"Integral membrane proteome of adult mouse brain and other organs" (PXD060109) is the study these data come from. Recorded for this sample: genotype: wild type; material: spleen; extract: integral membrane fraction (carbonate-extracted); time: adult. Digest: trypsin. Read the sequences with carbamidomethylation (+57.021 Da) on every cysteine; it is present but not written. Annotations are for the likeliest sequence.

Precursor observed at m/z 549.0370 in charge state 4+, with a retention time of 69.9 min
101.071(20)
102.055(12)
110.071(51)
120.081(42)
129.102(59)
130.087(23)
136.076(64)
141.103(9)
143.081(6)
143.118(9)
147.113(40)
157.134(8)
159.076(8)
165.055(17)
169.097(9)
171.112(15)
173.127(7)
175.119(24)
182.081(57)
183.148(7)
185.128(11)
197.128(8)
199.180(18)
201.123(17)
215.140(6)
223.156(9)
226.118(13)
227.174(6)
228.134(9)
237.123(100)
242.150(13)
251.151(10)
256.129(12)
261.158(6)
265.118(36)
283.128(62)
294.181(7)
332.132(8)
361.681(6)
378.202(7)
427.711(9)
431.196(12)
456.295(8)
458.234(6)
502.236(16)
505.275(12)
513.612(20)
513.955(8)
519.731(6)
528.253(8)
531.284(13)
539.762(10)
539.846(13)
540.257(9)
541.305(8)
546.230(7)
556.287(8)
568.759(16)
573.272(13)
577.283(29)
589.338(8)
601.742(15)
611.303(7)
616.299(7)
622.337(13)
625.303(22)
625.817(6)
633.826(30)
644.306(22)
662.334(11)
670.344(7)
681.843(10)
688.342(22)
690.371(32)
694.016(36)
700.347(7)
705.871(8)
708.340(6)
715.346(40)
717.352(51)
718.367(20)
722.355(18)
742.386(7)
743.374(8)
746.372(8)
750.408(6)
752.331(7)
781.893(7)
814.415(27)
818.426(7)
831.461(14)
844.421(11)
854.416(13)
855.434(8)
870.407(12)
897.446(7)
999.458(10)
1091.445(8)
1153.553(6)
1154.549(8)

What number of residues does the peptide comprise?
19 residues.

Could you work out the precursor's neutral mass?
2192.119 Da, obtained as 4 × (m/z − 1.00728).

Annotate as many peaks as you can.
y1	147.11
y5	589.34
y6	718.37
y7	831.46
y9(2+)	541.31
y11(2+)	670.34
y12(2+)	705.87
y18(3+)	694.02
b2	171.11
b11(2+)	625.30
b12(2+)	681.84
y1-H2O	129.10
y1-NH3	130.09
y7-NH3	814.42
b11-H2O(2+)	616.30
a2	143.12
imm. E	102.06
imm. H	110.07

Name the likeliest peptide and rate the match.
LGLRNDNAEEHLLEAENKK [secure, 99%]
Probably co-isolated: TYIIGELHPDDRSK (3+, m/z 548.62): b2 265.12, b3 378.20, y4 505.28, y6 717.35, y7 854.42